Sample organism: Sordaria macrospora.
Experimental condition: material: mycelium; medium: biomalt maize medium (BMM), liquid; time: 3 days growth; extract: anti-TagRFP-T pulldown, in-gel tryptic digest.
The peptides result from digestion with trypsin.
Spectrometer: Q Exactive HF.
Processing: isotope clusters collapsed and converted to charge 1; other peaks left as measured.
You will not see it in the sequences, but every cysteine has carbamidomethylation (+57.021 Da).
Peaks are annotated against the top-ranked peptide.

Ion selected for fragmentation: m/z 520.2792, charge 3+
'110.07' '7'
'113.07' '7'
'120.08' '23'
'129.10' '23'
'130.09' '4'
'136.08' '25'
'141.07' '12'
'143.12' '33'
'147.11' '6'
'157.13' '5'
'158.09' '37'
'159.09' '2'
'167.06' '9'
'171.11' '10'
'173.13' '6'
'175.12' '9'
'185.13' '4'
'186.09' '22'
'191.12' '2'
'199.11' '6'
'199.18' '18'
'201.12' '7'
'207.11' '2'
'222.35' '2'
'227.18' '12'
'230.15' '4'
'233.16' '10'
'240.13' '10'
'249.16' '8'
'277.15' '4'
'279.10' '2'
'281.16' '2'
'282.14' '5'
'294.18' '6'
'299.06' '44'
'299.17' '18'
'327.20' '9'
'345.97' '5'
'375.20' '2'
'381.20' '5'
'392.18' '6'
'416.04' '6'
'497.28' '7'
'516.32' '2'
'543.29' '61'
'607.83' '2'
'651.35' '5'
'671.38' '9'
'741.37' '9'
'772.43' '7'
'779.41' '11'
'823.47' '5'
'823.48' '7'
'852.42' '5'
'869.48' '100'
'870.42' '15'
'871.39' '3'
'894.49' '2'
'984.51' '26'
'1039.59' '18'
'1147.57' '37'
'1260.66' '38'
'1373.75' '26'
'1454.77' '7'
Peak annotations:
- imm. Y, 136.08
- internal AL-CO, 157.13
- a2, 158.09
- internal PT-CO, 171.11
- y1, 175.12
- internal AL, 185.13
- b2, 186.09
- internal PT, 199.11
- internal LL-CO, 199.18
- internal LL, 227.18
- internal TK, 230.15
- internal LY-CO, 249.16
- internal LY, 277.15
- internal YD, 279.10
- b3-H2O, 281.16
- b3-NH3, 282.14
- b3, 299.17
- internal PTK, 327.20
- internal LYD, 392.18
- y5, 543.29
- y6, 671.38
- y7, 772.43
- y8, 869.48
- y9, 984.51
- y10, 1147.57
- y11, 1260.66
- y12, 1373.75
Peptide: NALLYDPTKPVGS(fo)R 0.85
Mods: formylation on S13
Chemical formula: C69H111N19O22
Monoisotopic mass: 1557.8151 Da
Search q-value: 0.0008
From protein: WSC domain-containing protein (SMACR_04850, A0A8S8ZXU5)
Location: 708-721
Taxon: Sordaria macrospora
Neutral mass: 1557.816 Da
Residues whose order the peaks leave open: N1-A2, P10-S13